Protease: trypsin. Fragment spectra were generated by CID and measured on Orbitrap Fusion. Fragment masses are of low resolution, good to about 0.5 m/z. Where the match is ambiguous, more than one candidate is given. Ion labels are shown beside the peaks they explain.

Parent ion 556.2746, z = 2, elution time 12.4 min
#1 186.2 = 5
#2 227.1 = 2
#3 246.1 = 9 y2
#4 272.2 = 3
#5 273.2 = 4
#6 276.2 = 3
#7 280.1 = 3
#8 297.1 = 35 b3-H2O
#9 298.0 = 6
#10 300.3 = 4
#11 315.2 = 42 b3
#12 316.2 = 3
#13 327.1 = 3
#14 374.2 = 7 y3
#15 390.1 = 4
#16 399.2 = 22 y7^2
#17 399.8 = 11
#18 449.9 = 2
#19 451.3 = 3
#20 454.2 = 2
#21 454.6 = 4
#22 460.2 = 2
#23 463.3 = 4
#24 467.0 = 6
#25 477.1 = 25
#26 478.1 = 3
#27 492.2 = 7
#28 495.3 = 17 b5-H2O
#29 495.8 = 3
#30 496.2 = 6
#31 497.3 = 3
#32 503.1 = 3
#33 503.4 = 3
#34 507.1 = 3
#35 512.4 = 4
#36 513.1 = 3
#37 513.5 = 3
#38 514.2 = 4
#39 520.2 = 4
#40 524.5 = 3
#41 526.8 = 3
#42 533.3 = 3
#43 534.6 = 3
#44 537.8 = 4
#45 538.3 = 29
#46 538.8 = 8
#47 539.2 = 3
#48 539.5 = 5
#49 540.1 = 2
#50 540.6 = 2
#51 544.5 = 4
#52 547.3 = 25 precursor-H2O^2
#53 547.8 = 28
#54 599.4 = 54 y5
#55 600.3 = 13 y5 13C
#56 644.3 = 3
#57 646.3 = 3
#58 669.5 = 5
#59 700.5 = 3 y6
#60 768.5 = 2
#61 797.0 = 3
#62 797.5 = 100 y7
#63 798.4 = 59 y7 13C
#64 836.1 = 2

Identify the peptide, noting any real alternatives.
EGQPTPQQAR - 99%

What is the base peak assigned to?
The annotation at m/z 797.5 is y7, which stands for the last 7 residues (PTPQQAR), charge 1+.

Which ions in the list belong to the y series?
y2, y3, y5, y6 and y7.

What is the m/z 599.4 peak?
The ion at m/z 599.4 is y5, corresponding to the last 5 residues (PQQAR), charge 1+.